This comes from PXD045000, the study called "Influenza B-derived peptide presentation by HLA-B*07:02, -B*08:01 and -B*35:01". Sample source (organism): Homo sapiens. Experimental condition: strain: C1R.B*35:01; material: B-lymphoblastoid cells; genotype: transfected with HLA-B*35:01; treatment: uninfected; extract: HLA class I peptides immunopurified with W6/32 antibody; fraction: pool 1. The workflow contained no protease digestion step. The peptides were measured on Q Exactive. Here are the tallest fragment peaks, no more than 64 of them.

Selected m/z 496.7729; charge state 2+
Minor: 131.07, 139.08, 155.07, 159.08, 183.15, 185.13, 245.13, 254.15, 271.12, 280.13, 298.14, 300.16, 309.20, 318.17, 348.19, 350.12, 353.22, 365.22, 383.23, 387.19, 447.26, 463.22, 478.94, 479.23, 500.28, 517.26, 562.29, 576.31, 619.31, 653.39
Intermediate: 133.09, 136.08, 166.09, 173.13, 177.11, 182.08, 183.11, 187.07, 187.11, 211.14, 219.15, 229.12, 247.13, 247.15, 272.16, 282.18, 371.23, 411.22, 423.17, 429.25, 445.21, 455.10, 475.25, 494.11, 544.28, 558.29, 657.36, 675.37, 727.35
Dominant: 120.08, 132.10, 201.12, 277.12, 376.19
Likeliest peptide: VFEVSLADL (99%)
Precursor mass error: +8.7 ppm | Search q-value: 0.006 | Precursor neutral mass: 991.531 Da | Order taken from the database: V1-F2
Fragment ions: 132.10 [y1] | 219.15 [a2] | 229.12 [y2-H2O] | 247.13 [y2] | 247.15 [b2] | 254.15 [internal-SLA-H2O] | 272.16 [internal-SLA] | 300.16 [y3-H2O] | 318.17 [y3] | 348.19 [a3] | 371.23 [internal-VSLA] | 376.19 [b3] | 387.19 [internal-SLAD] | 447.26 [a4] | 463.22 [internal-FEVS] | 475.25 [b4] | 500.28 [y5-H2O] | 544.28 [b5-H2O] | 562.29 [b5] | 657.36 [b6-H2O] | 675.37 [b6]